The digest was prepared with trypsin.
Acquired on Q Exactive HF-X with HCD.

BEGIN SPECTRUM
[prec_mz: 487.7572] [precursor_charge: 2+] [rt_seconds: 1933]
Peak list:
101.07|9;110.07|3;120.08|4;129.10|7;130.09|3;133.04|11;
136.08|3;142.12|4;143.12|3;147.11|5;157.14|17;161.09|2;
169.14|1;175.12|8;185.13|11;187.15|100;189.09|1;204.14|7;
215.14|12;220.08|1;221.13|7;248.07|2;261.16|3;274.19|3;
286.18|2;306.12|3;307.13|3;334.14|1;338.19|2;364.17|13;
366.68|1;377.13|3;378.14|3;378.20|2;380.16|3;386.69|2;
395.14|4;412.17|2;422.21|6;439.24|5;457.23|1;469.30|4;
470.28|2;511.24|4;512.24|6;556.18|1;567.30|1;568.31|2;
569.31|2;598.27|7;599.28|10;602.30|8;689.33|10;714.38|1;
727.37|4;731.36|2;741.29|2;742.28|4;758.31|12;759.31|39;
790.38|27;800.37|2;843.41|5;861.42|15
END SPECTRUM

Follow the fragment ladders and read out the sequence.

With m/z 487.7572 and charge 2+, the precursor has a neutral mass of 973.500 Da.

y series read C-terminus first; origin at water plus a proton (19.018):
y1 175.12: +156.10 = R
y2 338.19: +163.07 = Y
y3 439.24: +101.05 = T
y4 602.30: +163.06 = Y
y5 689.33: +87.03 = S
y6 790.38: +101.05 = T
y7 861.42: +71.04 = A
What remains between the final y ion and the whole peptide (MH+)? 113.09 = L/I

For the b series, read from the N-terminus and start from a proton (1.007):
b2 185.13: +184.12 = possibly A + L/I (order not shown)
b3 286.18: +101.05 = T

The sequence assigned to this spectrum is IATSYTYR, and its computed mass is 973.487 Da. Telling L from I takes more than these masses.

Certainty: very high, 99%
Peak annotations:
m/z 790.38: y6
m/z 157.14: a2
m/z 861.42: y7
m/z 185.13: b2
m/z 689.33: y5
m/z 602.30: y4
m/z 175.12: y1
m/z 422.21: y3-NH3
m/z 843.41: y7-H2O
m/z 439.24: y3
m/z 136.08: Imm-Y
m/z 386.69: y6-H2O 2+
m/z 338.19: y2
m/z 286.18: b3